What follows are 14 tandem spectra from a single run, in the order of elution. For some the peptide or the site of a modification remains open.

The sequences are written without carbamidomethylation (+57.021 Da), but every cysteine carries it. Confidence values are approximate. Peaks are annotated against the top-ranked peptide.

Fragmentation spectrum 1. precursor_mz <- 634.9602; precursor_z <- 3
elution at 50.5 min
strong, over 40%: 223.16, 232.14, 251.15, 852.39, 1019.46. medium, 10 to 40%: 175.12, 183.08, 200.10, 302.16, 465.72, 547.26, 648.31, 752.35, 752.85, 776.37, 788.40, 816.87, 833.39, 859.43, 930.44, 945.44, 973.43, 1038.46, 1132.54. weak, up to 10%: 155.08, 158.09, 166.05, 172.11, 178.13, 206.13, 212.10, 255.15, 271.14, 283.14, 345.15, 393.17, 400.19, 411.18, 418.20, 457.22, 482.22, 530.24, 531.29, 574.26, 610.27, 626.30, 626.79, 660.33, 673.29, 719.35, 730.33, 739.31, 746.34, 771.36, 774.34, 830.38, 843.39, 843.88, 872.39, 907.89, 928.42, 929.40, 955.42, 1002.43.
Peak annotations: no assignments
ID: no confident match
Seems to contain ions of: HLCAQELADGR, 2+, precursor 635.30. Ions: y1 at 175.12, y2 at 232.14, b2 at 251.15, b3 at 411.18, y4 at 418.20, b4 at 482.22, y5 at 531.29, b5 at 610.27, y6 at 660.33, y8 at 859.43, y9 at 1019.46, b9 at 1038.46, y10 at 1132.54

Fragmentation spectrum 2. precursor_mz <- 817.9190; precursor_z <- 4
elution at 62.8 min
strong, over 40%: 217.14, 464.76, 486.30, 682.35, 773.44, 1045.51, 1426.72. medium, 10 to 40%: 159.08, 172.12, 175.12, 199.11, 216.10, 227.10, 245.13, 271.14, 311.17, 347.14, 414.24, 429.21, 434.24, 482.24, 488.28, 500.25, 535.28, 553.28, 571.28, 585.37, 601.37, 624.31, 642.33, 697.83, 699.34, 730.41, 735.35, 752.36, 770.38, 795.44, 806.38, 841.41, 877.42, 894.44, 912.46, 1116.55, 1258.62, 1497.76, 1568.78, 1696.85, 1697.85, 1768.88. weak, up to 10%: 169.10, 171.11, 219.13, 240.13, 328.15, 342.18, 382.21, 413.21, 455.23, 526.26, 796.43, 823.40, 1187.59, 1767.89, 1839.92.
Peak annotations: no assignments
ID: unidentified

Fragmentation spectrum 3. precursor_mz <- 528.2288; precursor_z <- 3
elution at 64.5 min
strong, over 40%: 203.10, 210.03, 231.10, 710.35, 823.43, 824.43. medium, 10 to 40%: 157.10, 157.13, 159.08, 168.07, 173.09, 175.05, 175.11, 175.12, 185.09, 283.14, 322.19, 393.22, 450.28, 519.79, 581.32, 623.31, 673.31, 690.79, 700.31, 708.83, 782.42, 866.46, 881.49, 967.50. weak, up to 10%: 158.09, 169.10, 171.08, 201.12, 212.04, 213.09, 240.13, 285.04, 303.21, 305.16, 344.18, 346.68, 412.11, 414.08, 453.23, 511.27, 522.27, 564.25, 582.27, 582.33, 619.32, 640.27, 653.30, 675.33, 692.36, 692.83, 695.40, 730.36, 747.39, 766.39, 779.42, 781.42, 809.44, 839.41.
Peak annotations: no assignments
ID: unknown

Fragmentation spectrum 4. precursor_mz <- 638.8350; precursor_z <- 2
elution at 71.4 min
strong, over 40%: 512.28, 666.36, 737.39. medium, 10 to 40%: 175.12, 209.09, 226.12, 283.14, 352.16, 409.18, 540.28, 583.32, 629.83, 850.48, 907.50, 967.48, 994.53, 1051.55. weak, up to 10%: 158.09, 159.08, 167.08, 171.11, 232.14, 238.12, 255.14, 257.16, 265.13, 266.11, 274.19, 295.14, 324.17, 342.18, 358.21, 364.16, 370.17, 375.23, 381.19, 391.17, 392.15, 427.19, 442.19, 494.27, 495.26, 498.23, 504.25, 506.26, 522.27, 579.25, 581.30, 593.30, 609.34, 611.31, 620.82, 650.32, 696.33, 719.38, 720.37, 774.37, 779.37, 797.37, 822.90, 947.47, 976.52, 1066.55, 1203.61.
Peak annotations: no assignments
ID: no confident match
Seems to contain ions of: SANPTQDHVGLTDTFASR, 3+, precursor 639.64. Ions: b2 at 159.08, y1 at 175.12, b4 at 370.17, y5 at 581.30, y6 at 696.33, y7 at 797.37, y9 at 967.48, y10 at 1066.55, y11 at 1203.61

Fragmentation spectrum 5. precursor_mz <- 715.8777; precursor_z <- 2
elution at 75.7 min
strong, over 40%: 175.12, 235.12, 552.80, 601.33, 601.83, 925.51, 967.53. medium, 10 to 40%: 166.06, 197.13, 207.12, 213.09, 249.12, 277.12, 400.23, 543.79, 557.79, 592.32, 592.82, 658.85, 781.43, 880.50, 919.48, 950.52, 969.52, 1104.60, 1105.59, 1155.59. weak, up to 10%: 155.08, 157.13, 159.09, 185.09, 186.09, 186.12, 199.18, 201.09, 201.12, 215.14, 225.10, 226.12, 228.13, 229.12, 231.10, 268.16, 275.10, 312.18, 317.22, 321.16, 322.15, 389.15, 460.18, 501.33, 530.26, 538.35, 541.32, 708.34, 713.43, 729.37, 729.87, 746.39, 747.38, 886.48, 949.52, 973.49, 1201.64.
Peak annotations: no assignments
ID: unknown

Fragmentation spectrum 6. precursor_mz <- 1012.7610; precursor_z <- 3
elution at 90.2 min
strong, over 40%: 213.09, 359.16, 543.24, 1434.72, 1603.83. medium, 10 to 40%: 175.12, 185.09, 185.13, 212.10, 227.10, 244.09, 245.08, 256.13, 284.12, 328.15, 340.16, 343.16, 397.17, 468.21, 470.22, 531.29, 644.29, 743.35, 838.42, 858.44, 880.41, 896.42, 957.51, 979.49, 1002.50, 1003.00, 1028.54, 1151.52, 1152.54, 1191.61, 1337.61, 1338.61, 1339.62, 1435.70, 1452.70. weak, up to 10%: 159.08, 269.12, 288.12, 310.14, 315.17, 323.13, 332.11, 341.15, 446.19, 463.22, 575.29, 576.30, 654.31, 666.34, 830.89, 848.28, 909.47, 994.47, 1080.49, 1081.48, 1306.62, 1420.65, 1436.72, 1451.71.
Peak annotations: no assignments
ID: unknown

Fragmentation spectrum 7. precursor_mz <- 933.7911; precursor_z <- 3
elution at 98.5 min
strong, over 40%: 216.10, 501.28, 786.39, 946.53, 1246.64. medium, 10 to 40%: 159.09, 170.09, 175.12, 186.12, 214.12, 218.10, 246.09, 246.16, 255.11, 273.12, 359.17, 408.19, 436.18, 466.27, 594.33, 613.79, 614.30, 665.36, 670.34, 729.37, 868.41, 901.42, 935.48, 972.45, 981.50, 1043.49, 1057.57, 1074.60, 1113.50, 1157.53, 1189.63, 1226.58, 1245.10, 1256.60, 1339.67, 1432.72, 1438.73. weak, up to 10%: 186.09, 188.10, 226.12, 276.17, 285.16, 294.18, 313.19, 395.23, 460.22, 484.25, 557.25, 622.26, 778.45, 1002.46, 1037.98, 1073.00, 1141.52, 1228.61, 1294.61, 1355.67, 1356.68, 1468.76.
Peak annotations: no assignments
ID: no confident match
Seems to contain ions of: NTGYWGDQPALAQATFK, 2+, precursor 934.45. Ions: b2 at 216.10, b3 at 273.12, y2 at 294.18, y3 at 395.23, b4 at 436.18, y4 at 466.27, b5 at 622.26, y6 at 665.36, y7 at 778.45, y9 at 946.53, y11 at 1189.63, y12 at 1246.64, y13 at 1432.72

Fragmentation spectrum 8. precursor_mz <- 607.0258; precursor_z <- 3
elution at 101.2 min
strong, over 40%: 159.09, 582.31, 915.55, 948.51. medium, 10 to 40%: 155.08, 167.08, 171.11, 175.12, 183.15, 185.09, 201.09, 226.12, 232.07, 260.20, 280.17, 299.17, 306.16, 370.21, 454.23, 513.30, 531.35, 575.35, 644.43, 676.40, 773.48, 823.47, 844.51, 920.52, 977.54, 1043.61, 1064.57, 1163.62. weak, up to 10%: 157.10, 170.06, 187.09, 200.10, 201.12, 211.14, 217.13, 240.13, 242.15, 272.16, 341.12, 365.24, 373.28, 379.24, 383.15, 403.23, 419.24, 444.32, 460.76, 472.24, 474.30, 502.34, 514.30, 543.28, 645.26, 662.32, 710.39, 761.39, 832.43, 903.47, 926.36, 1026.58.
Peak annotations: y1 at 175.12, y8 at 948.51, b2 at 211.14, b7++ at 379.24, a2 at 183.15
ID: PIKIPAHLPAYDILTR picked at isotope +1
Conf.: 0.20
Lower-ranked matches: GFIKLTIIDAAESVTIK, probability 0.15
Probable co-eluting peptide: ACVADAGISGPFTTSLVR, 3+, precursor 607.98. Ions: b2 at 232.07, y4 at 474.30, y5 at 575.35, b7 at 645.26, y6 at 676.40, y7 at 823.47, y8 at 920.52, y9 at 977.54, y10 at 1064.57

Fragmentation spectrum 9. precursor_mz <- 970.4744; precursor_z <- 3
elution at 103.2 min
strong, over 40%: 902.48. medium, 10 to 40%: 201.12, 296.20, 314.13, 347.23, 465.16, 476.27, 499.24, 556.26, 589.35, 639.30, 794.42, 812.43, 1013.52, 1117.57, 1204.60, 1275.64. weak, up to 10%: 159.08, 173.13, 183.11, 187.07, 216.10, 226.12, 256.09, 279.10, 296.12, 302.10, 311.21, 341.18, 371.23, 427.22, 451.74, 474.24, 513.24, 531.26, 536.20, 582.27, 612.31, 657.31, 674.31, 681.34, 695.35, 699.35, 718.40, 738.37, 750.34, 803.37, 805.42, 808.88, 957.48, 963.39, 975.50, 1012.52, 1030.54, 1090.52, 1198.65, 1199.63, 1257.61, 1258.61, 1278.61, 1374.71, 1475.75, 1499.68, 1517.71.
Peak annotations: no assignments
ID: unassigned

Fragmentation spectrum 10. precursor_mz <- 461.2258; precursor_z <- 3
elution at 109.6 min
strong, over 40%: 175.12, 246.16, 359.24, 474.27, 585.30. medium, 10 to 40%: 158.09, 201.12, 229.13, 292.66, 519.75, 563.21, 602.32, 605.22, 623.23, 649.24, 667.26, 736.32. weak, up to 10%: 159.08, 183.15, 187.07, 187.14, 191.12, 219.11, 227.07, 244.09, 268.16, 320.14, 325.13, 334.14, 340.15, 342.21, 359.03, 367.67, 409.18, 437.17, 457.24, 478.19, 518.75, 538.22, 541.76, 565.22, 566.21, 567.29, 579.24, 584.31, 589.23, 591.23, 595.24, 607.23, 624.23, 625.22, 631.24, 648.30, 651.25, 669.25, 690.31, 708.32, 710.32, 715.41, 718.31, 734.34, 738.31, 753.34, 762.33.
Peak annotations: no assignments
ID: unassigned

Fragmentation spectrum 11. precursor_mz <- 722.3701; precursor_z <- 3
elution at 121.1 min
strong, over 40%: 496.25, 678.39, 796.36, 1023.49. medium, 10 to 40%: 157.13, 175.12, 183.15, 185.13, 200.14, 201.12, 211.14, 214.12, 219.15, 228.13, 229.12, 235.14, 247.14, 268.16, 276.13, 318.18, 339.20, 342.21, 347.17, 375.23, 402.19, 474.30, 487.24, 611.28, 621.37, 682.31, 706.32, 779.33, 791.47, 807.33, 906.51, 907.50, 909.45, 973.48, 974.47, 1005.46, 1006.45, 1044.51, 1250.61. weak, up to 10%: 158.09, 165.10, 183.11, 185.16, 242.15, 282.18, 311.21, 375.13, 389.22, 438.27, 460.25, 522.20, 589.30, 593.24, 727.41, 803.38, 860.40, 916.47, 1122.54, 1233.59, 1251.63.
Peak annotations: no assignments
ID: not identified
Seems to contain ions of: IAFQMDPIGAVNINADSSFR, 3+, precursor 722.69. Ions: y1 at 175.12, b2 at 185.13, b4 at 460.25, y4 at 496.25, y5 at 611.28, y6 at 682.31, b6 at 706.32, y7 at 796.36, b7 at 803.38, y8 at 909.45, b9 at 973.48, y9 at 1023.49, b10 at 1044.51, y12 at 1250.61

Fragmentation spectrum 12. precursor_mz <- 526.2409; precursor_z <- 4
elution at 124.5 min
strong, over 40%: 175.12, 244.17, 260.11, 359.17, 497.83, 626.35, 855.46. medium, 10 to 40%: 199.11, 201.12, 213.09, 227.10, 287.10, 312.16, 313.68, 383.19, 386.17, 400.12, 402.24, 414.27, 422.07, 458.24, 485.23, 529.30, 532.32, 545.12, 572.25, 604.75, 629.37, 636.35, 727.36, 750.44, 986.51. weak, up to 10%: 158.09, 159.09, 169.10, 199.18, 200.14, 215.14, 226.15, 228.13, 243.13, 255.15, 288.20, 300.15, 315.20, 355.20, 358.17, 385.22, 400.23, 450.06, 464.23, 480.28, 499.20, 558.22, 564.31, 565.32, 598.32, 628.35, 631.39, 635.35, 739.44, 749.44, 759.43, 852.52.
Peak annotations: no assignments
ID: no reliable match
Seems to contain ions of: DGNVVIELLPDVAPK, 3+, precursor 526.96. Ions: y2 at 244.17, b3 at 287.10, y3 at 315.20, b4 at 386.17, y4 at 414.27, b5 at 485.23, y5 at 529.30, b6 at 598.32, y6 at 626.35, b7 at 727.36, y7 at 739.44, y8 at 852.52

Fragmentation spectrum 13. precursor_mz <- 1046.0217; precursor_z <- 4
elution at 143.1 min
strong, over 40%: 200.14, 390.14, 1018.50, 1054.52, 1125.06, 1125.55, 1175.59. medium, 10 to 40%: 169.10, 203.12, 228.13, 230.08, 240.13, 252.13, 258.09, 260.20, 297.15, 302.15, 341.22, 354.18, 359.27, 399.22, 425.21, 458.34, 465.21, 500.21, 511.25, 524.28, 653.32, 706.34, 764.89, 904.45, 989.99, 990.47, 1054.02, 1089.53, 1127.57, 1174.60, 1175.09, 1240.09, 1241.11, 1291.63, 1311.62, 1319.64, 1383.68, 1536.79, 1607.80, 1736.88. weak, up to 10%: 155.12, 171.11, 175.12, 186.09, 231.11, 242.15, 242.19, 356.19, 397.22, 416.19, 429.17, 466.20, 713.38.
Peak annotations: no assignments
ID: unknown

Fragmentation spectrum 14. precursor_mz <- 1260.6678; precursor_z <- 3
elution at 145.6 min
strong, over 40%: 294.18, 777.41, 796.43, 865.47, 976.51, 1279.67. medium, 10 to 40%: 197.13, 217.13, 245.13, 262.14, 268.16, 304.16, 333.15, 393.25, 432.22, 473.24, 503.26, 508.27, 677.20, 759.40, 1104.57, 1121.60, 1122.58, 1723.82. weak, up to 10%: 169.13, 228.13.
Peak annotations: no assignments
ID: not identified

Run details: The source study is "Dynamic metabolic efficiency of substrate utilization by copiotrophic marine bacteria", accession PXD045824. The study's record names Alteromonas macleodii and Ruegeria pomeroyi DSS-3. Conditions of this sample: strain: DSS-3; material: cells; medium: acetate. Protease: trypsin. The instrument in this experiment was Orbitrap Fusion.